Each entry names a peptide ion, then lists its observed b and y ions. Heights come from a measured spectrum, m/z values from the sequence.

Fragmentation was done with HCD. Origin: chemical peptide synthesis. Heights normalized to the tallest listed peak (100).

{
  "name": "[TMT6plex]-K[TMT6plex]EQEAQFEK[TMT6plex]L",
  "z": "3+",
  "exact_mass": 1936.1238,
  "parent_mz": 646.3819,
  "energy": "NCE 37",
  "peakList": [[586.837, 100, "b6++"], [487.290, 98, "b4++"], [765.471, 56, "y4"], [522.808, 51, "b5++"], [489.360, 48, "y2"], [618.402, 41, "y3"], [358.739, 39, "b2++"], [660.372, 34, "b7++"], [422.768, 33, "b3++"], [724.893, 33, "b8++"], [964.567, 28, "y6"], [893.529, 25, "y5"], [973.572, 15, "b4"], [294.218, 11, "b1++"], [1044.609, 10, "b5"], [1093.609, 10, "y7"], [1172.668, 10, "b6"], [587.428, 8, "b1"], [716.471, 5, "b2"], [844.529, 5, "b3"], [1221.668, 5, "y8"], [1319.736, 5, "b7"], [1350.710, 5, "y9"], [1448.779, 3, "b8"]]
}

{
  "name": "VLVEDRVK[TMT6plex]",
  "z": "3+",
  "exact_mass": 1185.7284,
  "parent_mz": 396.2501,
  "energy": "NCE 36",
  "peakList": [[487.795, 100, "y6++"], [544.337, 56, "y7++"], [316.226, 39, "y3++"], [373.740, 35, "y4++"], [376.276, 35, "y1"], [438.261, 25, "y5++"], [475.344, 18, "y2"], [213.160, 15, "b2"], [875.515, 2, "y5"], [712.399, 1, "b6"]]
}

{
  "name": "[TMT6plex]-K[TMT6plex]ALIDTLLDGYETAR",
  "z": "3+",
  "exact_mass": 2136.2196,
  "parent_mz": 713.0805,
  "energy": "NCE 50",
  "peakList": [[500.334, 100, "b5++"], [175.119, 56, "y1"], [329.736, 52, "b2++"], [696.331, 50, "y6"], [386.278, 44, "b3++"], [294.218, 40, "b1++"], [587.428, 30, "b1"], [347.204, 21, "y3"], [550.858, 19, "b6++"], [246.156, 13, "y2"], [658.465, 13, "b2"], [442.820, 12, "b4++"], [771.549, 9, "b3"], [999.660, 9, "b5"], [811.358, 7, "y7"], [476.246, 4, "y4"], [607.400, 3, "b7++"], [639.310, 3, "y5"], [924.442, 3, "y8"], [1138.574, 3, "y10"], [884.633, 2, "b4"], [1100.708, 2, "b6"], [721.455, 1, "b9++"], [1037.526, 1, "y9"]]
}

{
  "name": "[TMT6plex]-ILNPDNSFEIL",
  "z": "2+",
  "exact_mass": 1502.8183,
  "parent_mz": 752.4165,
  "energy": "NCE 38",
  "peakList": [[570.381, 100, "b3"], [782.461, 33, "b5"], [983.536, 25, "b7"], [456.338, 24, "b2"], [343.254, 17, "b1"], [896.504, 17, "b6"], [1259.647, 13, "b9"], [245.186, 12, "y2"], [1130.604, 6, "b8"], [132.102, 5, "y1"], [667.434, 2, "b4"]]
}

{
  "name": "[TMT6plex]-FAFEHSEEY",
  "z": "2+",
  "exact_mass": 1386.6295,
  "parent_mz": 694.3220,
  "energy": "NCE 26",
  "peakList": [[603.785, 100, "b8++"], [539.264, 49, "b7++"], [724.387, 35, "b4"], [474.742, 28, "b6++"], [431.226, 24, "b5++"], [861.446, 20, "b5"], [664.257, 7, "y5"], [948.478, 7, "b6"], [182.081, 4, "y1"], [377.239, 4, "b1"], [448.276, 4, "b2"], [527.198, 4, "y4"], [311.124, 3, "y2"], [1077.520, 3, "b7"], [440.166, 2, "y3"], [793.300, 1, "y6"], [940.368, 1, "y7"]]
}

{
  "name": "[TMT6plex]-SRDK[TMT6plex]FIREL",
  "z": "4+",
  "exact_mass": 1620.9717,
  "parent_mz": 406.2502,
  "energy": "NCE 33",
  "peakList": [[294.669, 100, "b3++"], [364.890, 100, "b5+++"], [417.246, 100, "y3"], [530.330, 100, "y4"], [402.585, 75, "b6+++"], [517.832, 75, "y6++"], [237.155, 50, "b2++"], [575.345, 50, "y7++"], [677.398, 50, "y5"], [132.102, 25, "y1"], [315.868, 25, "b4+++"]]
}

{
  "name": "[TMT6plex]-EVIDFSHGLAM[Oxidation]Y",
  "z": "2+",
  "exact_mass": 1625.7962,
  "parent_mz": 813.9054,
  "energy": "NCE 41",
  "peakList": [[686.392, 100, "b4"], [920.493, 79, "b6"], [557.790, 45, "b8++"], [833.461, 43, "b5"], [458.281, 27, "b2"], [359.213, 24, "b1"], [529.279, 19, "b7++"], [571.365, 18, "b3"], [329.117, 4, "y2"], [614.332, 3, "b9++"], [649.851, 2, "b10++"], [1057.552, 2, "b7"], [1114.573, 2, "b8"], [182.081, 1, "y1"], [354.163, 1, "y6++"], [400.154, 1, "y3"]]
}

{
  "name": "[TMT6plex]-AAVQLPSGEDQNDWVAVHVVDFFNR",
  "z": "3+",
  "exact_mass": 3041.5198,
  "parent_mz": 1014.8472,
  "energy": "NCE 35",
  "peakList": [[712.456, 100, "b5"], [599.371, 77, "b4"], [1033.521, 47, "y8"], [583.299, 46, "y4"], [1203.627, 42, "y10"], [797.394, 33, "y6"], [471.313, 30, "b3"], [896.462, 27, "y7"], [372.244, 22, "b2"], [1302.695, 17, "y11"], [1554.760, 17, "b13"], [1132.590, 16, "y9"], [698.326, 15, "y5"], [301.207, 13, "b1"], [175.119, 12, "y1"], [1197.631, 12, "b10"], [1082.604, 11, "b9"], [517.264, 10, "y8++"], [1488.775, 7, "y12"], [953.562, 5, "b8"], [1325.690, 5, "b11"], [436.230, 4, "y3"], [1603.802, 4, "y13"], [289.162, 3, "y2"], [1717.844, 3, "y14"], [809.508, 2, "b6"], [859.426, 2, "y14++"], [1439.733, 2, "b12"], [1740.839, 2, "b14"]]
}